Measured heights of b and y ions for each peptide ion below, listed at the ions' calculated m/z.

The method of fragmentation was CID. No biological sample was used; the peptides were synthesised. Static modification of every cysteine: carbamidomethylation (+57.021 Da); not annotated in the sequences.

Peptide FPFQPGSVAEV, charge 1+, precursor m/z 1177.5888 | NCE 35
(392.1969,71) (b3)
(504.2664,37) (y5)
(520.2554,836) (b4)
(561.2878,92) (y6)
(617.3082,75) (b5)
(658.3406,9999) (y7)
(674.3297,210) (b6)
(761.3617,555) (b7)
(786.3992,493) (y8)
(860.4301,3891) (b8)
(931.4672,1291) (b9)
(933.4677,470) (y9)
(1030.5204,432) (y10)
(1060.5098,4748) (b10)

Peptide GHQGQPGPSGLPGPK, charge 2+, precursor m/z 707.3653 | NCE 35
(195.0876,2) (b2)
(244.1656,106) (y2)
(301.1870,106) (y3)
(323.1462,598) (b3)
(328.1923,5) (y7(2+))
(376.7187,58) (y8(2+))
(380.1677,378) (b4)
(380.1803,378) (b8(2+))
(398.2398,1597) (y4)
(405.2294,1) (y9(2+))
(452.2070,18) (b10(2+))
(453.7558,413) (y10(2+))
(508.2263,4045) (b5)
(511.3239,81) (y5)
(517.7851,26) (y11(2+))
(546.2958,4) (y12(2+))
(557.2755,25) (b12(2+))
(568.3453,263) (y6)
(585.7861,39) (b13(2+))
(605.2791,230) (b6)
(610.3251,702) (y13(2+))
(634.3126,107) (b14(2+))
(655.3774,79) (y7)
(662.3005,327) (b7)
(678.8546,311) (y14(2+))
(752.4301,521) (y8)
(759.3533,32) (b8)
(809.4516,420) (y9)
(846.3853,113) (b9)
(903.4067,73) (b10)
(906.5043,9999) (y10)
(1016.4908,1451) (b11)
(1034.5629,204) (y11)
(1091.5844,1803) (y12)
(1113.5436,69) (b12)
(1170.5651,86) (b13)
(1219.6429,967) (y13)
(1267.6178,2) (b14)

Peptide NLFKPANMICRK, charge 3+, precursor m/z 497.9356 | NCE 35
(147.1128,31) (y1)
(152.1106,3) (y2(2+))
(228.1343,465) (b2)
(232.1259,40) (y3(2+))
(252.1525,12) (b4(2+))
(288.6679,140) (y4(2+))
(303.2139,99) (y2)
(336.1974,27) (b6(2+))
(354.1882,232) (y5(2+))
(375.2027,459) (b3)
(393.2189,30) (b7(2+))
(411.2097,412) (y6(2+))
(446.7282,289) (y7(2+))
(458.7391,168) (b8(2+))
(463.2446,2274) (y3)
(495.2546,65) (y8(2+))
(503.2976,65) (b4)
(515.2811,21) (b9(2+))
(559.3021,1741) (y9(2+))
(576.3286,778) (y4)
(595.2964,38) (b10(2+))
(600.3504,51) (b5)
(632.8363,9999) (y10(2+))
(671.3875,73) (b6)
(673.3470,294) (b11(2+))
(689.3783,528) (y11(2+))
(707.3691,284) (y5)
(785.4304,252) (b7)
(821.4120,192) (y6)
(892.4492,63) (y7)
(916.4709,185) (b8)
(989.5019,426) (y8)
(1029.5551,13) (b9)
(1117.5969,1) (y9)
(1189.5857,1) (b10)